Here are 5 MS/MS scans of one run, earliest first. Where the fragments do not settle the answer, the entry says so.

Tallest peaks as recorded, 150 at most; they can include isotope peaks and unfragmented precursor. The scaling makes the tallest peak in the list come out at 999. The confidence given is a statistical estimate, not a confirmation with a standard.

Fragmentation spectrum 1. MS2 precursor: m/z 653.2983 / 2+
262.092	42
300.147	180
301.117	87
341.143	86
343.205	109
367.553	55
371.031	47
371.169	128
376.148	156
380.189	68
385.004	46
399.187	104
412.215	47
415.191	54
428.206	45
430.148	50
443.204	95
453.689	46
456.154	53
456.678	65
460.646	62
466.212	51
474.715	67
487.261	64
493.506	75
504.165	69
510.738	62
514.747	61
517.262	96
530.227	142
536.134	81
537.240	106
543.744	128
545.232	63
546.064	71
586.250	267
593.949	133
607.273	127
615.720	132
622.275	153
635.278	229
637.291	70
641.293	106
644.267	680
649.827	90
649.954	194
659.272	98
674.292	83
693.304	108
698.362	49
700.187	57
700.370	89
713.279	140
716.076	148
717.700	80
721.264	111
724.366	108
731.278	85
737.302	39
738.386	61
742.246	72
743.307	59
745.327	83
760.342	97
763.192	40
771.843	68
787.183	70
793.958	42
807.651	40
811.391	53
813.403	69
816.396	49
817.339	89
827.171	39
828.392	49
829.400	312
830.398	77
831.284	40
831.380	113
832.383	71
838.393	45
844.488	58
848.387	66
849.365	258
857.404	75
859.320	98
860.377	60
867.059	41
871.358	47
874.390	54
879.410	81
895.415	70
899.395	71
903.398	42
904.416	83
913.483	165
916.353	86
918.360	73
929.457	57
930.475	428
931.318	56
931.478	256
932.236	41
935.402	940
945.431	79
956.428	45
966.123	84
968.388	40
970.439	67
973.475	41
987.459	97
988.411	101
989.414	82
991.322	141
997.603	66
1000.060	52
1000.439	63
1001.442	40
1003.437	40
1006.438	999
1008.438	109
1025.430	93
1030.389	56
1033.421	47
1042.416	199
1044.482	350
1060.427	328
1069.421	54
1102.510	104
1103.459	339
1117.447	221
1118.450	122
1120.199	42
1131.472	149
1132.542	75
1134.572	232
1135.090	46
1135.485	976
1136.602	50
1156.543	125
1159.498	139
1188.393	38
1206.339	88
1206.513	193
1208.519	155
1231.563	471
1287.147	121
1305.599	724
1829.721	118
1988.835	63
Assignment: VAEASKNETGGGEG
ID confidence: very high, 99%
Elemental formula: C51H84N16O24
Intensity explained: 26%
Residues the ladder does not order: K6-N7, G12-G14
Peak annotations: 376.15 y5 | 848.39 y9 | 935.40 y10 | 1006.44 y11 | 1135.49 y12 | 1206.51 y13 | 700.37 b7 | 829.40 b8 | 987.46 b10 | 1044.48 b11 | 301.12 y4-18 | 918.36 y10-17 | 988.41 y11-18 | 811.39 b8-18 | 970.44 b10-17 | 607.27 b13-17^2+ | 830.40 b8 isotope | 989.41 y11-18 isotope

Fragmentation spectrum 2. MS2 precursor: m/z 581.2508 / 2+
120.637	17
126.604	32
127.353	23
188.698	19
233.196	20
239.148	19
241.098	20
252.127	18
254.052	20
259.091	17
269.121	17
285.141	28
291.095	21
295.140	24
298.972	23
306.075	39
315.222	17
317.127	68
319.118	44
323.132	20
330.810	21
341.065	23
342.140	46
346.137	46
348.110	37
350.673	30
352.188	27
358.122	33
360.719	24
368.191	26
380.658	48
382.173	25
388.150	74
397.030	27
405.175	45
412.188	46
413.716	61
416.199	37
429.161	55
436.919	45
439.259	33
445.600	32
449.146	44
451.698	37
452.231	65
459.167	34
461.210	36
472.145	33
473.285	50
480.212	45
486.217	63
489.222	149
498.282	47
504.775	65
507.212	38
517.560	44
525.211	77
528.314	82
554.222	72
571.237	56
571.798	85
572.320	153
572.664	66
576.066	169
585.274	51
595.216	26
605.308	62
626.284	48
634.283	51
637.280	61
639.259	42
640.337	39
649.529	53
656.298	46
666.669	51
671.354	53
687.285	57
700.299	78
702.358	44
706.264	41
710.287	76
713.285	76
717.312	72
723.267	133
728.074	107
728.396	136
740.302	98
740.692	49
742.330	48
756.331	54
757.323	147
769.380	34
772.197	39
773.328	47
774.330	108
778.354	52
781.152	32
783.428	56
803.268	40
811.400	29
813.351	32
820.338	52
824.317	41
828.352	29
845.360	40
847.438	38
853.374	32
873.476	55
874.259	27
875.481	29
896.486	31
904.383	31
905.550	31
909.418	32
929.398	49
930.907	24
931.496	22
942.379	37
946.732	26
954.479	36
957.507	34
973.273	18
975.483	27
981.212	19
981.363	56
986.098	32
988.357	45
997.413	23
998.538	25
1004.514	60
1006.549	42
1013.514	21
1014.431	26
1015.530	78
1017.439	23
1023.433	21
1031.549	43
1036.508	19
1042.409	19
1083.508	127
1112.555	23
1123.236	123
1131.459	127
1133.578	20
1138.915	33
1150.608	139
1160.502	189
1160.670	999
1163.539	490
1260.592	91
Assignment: MANAGPNTNGSQ
ID confidence: low, 45%
Peak annotations: 405.18 y4 | 717.31 y7 | 774.33 y8 | 845.36 y9 | 317.13 b3 | 757.32 b8 | 388.15 y4-17 | 700.30 y7-17 | 756.33 y8-18 | 828.35 y9-17 | 942.38 y10-17 | 525.21 b6-17 | 639.26 b7-17 | 740.30 b8-17 | 853.37 b9-18 | 997.41 b11-18

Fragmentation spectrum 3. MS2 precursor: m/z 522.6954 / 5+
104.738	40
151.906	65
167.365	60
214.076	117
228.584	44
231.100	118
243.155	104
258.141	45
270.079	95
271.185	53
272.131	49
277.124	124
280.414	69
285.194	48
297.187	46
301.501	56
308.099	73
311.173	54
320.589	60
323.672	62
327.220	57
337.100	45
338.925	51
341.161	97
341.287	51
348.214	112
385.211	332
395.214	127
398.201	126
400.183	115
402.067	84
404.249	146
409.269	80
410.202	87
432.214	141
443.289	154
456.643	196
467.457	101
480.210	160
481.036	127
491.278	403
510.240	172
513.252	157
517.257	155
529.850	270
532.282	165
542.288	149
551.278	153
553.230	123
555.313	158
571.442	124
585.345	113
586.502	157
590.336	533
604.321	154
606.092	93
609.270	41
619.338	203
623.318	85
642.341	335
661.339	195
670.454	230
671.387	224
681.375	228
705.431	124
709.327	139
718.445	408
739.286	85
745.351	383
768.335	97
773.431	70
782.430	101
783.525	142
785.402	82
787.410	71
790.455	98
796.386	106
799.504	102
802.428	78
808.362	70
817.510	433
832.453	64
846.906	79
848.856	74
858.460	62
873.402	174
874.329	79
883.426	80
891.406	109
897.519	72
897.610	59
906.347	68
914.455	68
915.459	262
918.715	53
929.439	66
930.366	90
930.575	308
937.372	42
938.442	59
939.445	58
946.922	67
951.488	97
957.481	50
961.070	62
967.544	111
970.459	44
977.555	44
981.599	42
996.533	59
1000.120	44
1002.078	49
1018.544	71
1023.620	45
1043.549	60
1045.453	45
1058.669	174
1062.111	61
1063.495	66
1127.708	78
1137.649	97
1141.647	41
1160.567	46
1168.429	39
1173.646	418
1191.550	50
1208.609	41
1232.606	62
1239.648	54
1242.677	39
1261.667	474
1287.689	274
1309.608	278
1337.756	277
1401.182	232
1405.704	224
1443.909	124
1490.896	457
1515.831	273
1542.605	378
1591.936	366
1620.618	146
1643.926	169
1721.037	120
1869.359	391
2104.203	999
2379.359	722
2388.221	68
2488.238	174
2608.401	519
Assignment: TEFKANAEKTSGSSIKIVKVSKKE
ID confidence: high, 90%
Elemental formula: C114H197N31O38
Intensity explained: 20%
Species: Mus musculus
Residues the ladder does not order: T1-E2, F3-K4, A5-E8, K9-I15, K16-I17, K19-V20, K22-E24
Peak annotations: 404.25 y3 | 491.28 y4 | 718.45 y6 | 817.51 y7 | 529.85 y9^2+ | 2104.20 y20 | 2379.36 y22 | 231.10 b2 | 891.41 b8 | 258.14 y2-18 | 799.50 y7-18 | 745.35 b7-17 | 873.40 b8-18

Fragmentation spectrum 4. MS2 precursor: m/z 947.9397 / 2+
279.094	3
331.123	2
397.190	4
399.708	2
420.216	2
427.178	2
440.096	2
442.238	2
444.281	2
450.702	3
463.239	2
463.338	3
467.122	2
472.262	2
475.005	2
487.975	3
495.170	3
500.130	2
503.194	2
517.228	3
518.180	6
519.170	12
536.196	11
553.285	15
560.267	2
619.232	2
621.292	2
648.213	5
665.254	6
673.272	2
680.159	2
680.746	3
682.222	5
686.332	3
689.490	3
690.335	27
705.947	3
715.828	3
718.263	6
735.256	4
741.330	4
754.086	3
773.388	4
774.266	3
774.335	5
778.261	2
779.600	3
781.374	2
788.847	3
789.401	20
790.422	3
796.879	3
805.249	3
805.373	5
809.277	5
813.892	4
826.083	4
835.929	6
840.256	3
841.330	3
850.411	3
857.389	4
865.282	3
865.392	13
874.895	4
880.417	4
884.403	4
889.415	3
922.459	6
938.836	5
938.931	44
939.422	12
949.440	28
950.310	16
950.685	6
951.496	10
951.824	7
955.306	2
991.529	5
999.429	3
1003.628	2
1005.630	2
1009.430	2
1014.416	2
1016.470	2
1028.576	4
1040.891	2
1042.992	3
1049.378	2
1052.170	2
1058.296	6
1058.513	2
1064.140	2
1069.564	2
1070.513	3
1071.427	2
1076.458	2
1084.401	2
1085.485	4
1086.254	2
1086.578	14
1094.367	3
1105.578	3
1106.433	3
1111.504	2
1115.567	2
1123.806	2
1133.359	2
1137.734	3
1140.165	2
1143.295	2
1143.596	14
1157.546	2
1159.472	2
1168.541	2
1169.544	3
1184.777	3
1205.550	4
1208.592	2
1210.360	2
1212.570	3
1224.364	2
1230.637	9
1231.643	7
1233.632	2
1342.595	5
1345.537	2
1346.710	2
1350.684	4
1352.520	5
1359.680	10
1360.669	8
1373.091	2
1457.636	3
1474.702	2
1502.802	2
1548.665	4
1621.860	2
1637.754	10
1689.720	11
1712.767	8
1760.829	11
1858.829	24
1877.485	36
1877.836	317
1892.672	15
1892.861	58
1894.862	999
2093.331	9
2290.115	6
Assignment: QEYDESGPSIVHRKCF
ID confidence: high, 90%
Elemental formula: C82H123N23O27S
Intensity explained: 56%
Residues the ladder does not order: Q1-E2, P8-H12
Peak annotations: 397.19 y3 | 553.29 y4 | 1086.58 y9 | 1143.60 y10 | 1230.64 y11 | 1359.68 y12 | 1474.70 y13 | 1637.75 y14 | 536.20 b4 | 813.89 b14^2+ | 865.39 b15^2+ | 874.90 y15-18^2+ | 518.18 b4-18 | 519.17 b4-17 | 648.21 b5-17 | 741.33 b13-17^2+ | 805.37 b14-17^2+ | 938.93 precursor-18^2+ | 1894.86 precursor | 1231.64 y11 isotope

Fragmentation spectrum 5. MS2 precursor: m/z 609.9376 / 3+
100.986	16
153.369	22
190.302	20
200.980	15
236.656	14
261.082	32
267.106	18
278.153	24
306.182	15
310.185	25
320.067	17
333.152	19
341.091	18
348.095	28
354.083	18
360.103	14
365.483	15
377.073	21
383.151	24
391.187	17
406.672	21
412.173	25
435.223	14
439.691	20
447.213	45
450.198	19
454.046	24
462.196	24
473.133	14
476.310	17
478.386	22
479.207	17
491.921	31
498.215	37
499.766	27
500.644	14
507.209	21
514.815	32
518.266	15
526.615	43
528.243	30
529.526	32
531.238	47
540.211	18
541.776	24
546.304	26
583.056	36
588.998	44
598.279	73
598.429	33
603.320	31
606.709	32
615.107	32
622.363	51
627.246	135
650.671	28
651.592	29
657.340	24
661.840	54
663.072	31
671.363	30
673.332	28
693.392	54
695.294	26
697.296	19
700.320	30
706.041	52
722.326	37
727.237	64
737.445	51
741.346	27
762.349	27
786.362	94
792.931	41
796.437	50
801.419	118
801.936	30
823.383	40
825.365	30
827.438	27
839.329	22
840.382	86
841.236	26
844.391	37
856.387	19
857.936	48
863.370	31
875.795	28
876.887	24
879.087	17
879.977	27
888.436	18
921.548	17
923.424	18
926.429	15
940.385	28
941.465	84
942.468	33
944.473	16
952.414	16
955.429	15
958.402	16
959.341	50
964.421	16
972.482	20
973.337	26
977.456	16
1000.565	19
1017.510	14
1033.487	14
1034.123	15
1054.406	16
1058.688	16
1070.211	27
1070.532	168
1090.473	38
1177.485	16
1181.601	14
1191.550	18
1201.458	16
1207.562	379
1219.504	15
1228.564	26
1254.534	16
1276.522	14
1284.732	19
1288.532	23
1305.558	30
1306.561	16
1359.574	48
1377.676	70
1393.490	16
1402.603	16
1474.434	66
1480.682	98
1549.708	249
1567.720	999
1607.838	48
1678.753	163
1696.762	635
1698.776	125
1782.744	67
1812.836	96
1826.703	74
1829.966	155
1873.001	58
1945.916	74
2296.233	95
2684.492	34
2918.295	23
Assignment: MESCGIHETTFNSIMK
ID confidence: high, 95%
Elemental formula: C76H122N20O26S3
Intensity explained: 41%
Residues the ladder does not order: G5-I6, T9-I14, M15-K16
Peak annotations: 278.15 y2 | 941.47 y8 | 1070.53 y9 | 1207.56 y10 | 1377.68 y12 | 1480.68 y13 | 1567.72 y14 | 1696.76 y15 | 823.38 y7-17 | 1549.71 y14-18 | 1678.75 y15-18 | 840.38 y15-17^2+ | 267.11 int HE | 450.20 int TFNS | 942.47 y8 isotope

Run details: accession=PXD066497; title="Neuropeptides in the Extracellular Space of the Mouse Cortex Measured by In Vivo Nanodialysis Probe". The biological source of the sample is Mus musculus. Neuropeptides in the extracellular space of mouse primary somatosensory cortex were sampled in vivo with a membrane-free silicon nanodialysis probe and analysed by LC-MS (DDA-PASEF discovery, PRM-PASEF targeted). Somatosensory cortex tissue extracts were analysed by DDA to build a spectral library and to compare peptides with local mRNA expression. Note that the peptides were measured with no protease digestion. Spectrometer: timsTOF Pro.